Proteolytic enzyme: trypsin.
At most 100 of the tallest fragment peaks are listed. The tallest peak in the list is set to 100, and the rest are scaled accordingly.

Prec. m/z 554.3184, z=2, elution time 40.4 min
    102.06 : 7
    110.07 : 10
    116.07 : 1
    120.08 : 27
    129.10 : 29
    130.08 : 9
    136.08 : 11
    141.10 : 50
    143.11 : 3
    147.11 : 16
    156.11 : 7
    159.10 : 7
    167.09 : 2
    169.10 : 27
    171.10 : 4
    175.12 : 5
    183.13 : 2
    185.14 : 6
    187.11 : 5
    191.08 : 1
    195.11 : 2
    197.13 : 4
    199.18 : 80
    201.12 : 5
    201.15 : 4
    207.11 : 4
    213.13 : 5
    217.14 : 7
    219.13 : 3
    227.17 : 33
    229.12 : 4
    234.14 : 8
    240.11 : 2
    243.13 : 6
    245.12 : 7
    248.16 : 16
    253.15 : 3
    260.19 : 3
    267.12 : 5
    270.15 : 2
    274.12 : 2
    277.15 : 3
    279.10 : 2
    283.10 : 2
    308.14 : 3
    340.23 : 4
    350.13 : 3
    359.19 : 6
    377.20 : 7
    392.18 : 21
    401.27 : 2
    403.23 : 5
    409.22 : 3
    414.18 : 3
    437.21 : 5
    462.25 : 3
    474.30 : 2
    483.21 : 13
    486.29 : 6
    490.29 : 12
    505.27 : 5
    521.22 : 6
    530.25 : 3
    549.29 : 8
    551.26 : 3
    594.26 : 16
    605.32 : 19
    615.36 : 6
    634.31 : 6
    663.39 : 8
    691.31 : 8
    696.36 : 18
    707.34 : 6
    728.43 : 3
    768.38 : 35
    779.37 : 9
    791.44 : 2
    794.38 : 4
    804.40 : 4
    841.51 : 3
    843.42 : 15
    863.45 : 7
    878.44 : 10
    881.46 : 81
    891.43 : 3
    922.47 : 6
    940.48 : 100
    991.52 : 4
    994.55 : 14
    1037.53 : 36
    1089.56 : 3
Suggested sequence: IILYDLETK (99%)
Modified residues: none; Chemical formula: C52H86N10O16; Theoretical neutral mass: 1106.6223 Da; Mass error: -0.1 ppm; Share of listed intensity explained: 35%; Bond coverage: 8 of 8; Neutral mass: 1106.622 Da; Order not fixed by the main ion series: none
Marked peaks: 881.46 y7 | 199.18 a2 | 768.38 y6 | 392.18 LYD internal | 605.32 y5 | 147.11 y1 | 248.16 y2 | 994.55 y8 | 490.29 y4 | 136.08 imm Y | 102.06 imm E | 863.45 y7-H2O | 377.20 y3 | 359.19 y3-H2O | 521.22 YDLE internal | 505.27 ILYD internal
Another precursor seems to contribute: APPFFSDISK [z=2] - 234.14 y2 | 549.29 y5 | 696.36 y6 | 843.42 y7 | 940.48 y8 | 1037.53 y9